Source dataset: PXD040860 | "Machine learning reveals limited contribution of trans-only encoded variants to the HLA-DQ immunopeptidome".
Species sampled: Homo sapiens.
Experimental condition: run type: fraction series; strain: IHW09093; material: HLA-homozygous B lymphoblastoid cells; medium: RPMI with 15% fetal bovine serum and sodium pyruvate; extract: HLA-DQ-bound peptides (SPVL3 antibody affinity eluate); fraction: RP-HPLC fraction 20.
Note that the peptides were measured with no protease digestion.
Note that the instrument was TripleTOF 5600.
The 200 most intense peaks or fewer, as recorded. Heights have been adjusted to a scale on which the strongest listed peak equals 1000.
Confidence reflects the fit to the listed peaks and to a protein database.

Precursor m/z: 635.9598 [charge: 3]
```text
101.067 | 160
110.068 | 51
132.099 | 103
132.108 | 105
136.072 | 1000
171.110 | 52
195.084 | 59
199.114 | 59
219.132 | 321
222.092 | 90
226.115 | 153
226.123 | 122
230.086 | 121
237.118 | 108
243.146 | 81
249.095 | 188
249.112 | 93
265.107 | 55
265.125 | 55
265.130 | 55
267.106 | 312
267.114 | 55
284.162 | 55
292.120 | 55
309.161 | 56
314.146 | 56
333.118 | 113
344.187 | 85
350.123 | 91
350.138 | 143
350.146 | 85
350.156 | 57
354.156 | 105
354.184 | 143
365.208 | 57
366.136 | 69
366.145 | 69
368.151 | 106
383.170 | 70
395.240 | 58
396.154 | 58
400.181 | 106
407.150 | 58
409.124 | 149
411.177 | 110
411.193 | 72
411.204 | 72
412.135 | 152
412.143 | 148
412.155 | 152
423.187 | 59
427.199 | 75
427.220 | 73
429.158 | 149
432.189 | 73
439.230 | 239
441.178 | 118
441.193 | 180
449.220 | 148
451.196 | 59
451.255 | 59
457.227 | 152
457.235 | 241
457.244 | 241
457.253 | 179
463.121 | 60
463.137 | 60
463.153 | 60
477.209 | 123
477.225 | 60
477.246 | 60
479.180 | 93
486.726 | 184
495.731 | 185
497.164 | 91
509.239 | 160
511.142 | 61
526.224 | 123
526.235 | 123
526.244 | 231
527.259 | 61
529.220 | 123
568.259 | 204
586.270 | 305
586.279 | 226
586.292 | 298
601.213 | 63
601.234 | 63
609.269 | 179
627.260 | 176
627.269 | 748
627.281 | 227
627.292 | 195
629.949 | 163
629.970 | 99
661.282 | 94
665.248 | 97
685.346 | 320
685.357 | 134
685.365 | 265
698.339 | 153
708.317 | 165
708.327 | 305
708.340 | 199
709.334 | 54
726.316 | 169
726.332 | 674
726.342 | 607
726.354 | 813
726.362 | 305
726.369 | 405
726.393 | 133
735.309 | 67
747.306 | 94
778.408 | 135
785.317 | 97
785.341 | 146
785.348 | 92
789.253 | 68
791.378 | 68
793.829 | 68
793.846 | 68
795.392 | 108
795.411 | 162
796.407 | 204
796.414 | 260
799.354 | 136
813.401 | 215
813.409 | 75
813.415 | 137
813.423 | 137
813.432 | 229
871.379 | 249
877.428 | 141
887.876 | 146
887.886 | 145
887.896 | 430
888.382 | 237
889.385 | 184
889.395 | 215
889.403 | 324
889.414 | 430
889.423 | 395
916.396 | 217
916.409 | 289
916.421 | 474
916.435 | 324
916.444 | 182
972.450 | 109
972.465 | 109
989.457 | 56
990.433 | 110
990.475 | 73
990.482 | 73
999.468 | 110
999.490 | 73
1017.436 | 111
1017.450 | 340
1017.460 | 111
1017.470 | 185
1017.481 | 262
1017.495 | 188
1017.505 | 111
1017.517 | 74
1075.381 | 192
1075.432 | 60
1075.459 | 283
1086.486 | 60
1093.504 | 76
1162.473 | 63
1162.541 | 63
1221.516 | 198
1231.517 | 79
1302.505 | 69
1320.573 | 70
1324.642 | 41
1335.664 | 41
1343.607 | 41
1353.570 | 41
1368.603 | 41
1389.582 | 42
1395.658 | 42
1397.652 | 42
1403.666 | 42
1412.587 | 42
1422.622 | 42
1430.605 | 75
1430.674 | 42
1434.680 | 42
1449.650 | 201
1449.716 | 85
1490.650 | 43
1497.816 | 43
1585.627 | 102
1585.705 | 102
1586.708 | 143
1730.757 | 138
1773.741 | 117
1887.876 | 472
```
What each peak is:
132.099 → y1 +L
219.132 → y2 +S
457.244 → y4 +HT
586.279 → y5 +E
685.357 → y6 +V
813.415 → y7 +Q
916.421 → y8 +C
1017.470 → y9 +T
509.239 → y9^2
726.332 → y13^2
199.114 → b2 +TP
627.269 → b6
726.342 → b7 +V
889.403 → b8 +Y
990.433 → b9 +T
1221.516 → b11 +CQ
1320.573 → b12 +V
1449.650 → b13 +E
1586.708 → b14 +H
793.846 → b14^2
887.886 → b16^2 +TS
439.230 → y4-H2O
568.259 → y5-H2O
795.411 → y7-H2O
796.407 → y7-NH3
999.468 → y9-H2O
1162.541 → y10-H2O
309.161 → b3-H2O
609.269 → b6-H2O
708.327 → b7-H2O
871.379 → b8-H2O
972.450 → b9-H2O
1075.459 → b10-H2O
785.341 → b14-NH3^2
171.110 → a2
698.339 → a7
629.949 → p-H2O^3
314.146 → int QQG
333.118 → int TCQ
350.146 → int EHT-H2O
354.184 → int PQQ
368.151 → int EHT
400.181 → int QGDV
411.204 → int PQQG
432.189 → int TCQV
526.224 → int PQQGD
709.334 → b7-H2O isotope
888.382 → b16^2 isotope
ID: TPQQGDVYTCQVEHTSL
Confidence: secure
Mods: none | Formula: C80H124N22O30S | Theoretical neutral mass: 1904.8574 Da | Precursor error: +0.1 ppm | Explained intensity: 31% | Bond coverage: 13 of 16 | From protein: HLA class II histocompatibility antigen, DP beta 1 chain (HLA-DPB1, P04440) | Stretches of unproven order: T1-P2, G5-D6